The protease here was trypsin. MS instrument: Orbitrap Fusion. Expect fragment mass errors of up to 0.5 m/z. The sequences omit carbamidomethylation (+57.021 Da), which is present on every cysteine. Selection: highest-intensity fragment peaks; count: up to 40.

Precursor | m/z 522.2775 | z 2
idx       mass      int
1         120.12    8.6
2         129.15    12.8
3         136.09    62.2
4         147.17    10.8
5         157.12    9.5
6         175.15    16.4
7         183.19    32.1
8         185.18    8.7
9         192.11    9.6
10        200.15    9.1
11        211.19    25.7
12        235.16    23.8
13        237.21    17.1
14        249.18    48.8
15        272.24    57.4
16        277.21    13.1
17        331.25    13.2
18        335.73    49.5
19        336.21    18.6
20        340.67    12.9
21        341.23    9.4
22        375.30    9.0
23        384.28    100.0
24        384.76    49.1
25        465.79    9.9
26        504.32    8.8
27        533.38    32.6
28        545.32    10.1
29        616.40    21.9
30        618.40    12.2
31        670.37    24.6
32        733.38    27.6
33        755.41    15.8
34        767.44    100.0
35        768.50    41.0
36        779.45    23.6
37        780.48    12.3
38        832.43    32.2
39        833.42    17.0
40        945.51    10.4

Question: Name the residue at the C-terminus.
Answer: R (arginine).

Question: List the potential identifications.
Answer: IYPHNMLR (0.99)

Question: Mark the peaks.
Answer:
384.28,y6^2+
767.44,y6
136.09,Imm-Y
335.73,y5^2+
249.18,a2
768.50,y6 13C
533.38,y4
670.37,y5
175.15,y1
277.21,b2
465.79,y7^2+
157.12,y1-H2O

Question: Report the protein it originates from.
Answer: Ribosomal protein L16 (Nmar_0449, A9A5E6), residues 84 to 91.

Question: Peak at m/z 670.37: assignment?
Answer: m/z 670.37 is labelled y5, which refers to the last 5 residues (HNMLR), charge 1+.